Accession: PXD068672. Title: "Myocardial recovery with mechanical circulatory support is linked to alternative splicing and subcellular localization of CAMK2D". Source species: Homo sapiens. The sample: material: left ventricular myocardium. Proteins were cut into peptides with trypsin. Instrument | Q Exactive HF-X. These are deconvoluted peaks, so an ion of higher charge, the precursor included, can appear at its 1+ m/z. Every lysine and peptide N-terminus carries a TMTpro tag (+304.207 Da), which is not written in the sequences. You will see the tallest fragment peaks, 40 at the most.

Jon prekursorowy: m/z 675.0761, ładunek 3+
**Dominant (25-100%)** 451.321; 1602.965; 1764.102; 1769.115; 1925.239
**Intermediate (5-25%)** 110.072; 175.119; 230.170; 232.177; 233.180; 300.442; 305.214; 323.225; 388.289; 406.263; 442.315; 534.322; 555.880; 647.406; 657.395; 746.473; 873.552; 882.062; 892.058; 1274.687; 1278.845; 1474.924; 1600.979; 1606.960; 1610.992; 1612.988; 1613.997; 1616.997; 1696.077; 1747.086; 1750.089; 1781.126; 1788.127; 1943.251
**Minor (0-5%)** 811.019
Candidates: {"TQLVS[Phospho]NLKK": "very strong, 99%"}
Mods: phosphorylation on S5
Chemical formula: C69[13C]21H159N16[15N]6O26P
Theoretical neutral mass: 2022.2060 Da
Explained intensity: 19%
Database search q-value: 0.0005
Source protein: Aspartate aminotransferase, mitochondrial (GOT2, P00505)
Location: 356-364
Observed mass: 2022.206 Da
Residues the ladder does not order: N6-L7
Peaks accounted for: y1 (451.321) | y2++ (442.315) | y4++ (555.880) | b1 (406.263) | b2 (534.322) | b3 (647.406) | b4 (746.473) | y6-H3PO4 (1278.845) | b8-H3PO4 (1474.924) | cleaved tag (305.214)